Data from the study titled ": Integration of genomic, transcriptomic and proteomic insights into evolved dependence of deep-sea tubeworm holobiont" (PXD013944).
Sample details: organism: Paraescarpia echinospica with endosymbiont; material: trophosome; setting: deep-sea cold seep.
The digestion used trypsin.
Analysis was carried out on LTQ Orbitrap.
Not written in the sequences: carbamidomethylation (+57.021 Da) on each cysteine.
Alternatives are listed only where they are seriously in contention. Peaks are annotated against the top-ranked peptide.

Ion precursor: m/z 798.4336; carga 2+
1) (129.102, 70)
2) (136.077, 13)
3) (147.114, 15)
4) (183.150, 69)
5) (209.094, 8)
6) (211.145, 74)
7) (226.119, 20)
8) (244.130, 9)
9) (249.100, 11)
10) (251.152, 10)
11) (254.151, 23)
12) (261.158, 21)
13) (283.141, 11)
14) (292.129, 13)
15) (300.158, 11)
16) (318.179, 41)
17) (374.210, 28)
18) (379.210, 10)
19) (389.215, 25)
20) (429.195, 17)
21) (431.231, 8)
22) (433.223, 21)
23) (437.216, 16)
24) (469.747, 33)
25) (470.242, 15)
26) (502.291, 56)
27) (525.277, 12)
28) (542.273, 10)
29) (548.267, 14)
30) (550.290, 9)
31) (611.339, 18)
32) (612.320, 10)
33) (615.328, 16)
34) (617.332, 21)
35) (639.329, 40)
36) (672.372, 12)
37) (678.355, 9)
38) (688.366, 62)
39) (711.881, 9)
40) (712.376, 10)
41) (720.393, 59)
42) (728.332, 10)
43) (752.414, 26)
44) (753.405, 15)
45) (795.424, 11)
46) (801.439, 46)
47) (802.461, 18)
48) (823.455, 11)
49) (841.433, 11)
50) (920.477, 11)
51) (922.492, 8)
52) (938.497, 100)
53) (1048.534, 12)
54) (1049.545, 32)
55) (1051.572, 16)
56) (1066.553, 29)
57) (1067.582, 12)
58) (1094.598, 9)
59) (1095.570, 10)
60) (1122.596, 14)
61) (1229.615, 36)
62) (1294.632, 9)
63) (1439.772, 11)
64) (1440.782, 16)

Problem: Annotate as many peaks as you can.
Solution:
* 147.11 = y1 +K
* 261.16 = y2 +N
* 318.18 = y3 +G
* 389.22 = y4 +A
* 502.29 = y5 +L
* 617.33 = y6 +D
* 688.37 = y7 +A
* 801.44 = y8 +I
* 938.50 = y9 +H
* 1066.55 = y10 +Q
* 1229.62 = y11 +Y
* 615.33 = y11^2
* 1439.77 = y13 +PL
* 720.39 = y13^2
* 254.15 = b3 +GVP
* 795.42 = b7
* 244.13 = y2-17
* 920.48 = y9-18
* 1048.53 = y10-18
* 1049.55 = y10-17
* 525.28 = y10-17^2
* 711.88 = y13-17^2
* 129.10 = a2
* 183.15 = int PL-28
* 211.15 = int PL
* 251.15 = int HI
* 292.13 = int YQ
* 300.16 = int IAD
* 374.21 = int PLY
* 379.21 = int QHI
* 437.22 = int HIAD
* 542.27 = int LYQH
* 639.33 = int PLYQH
* 752.41 = int PLYQHI
* 136.08 = imm(Y)
* 1440.78 = y13 13C

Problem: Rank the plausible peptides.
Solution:
1. GVPLYQHIADLAGNK: high, 99%

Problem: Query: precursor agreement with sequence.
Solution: The computed m/z is 798.4306; the error is therefore +3.7 ppm.

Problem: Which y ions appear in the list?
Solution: y1, y2, y3, y4, y5, y6, y7, y8, y9, y10, y11 and y13.

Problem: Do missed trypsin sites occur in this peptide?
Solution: None present.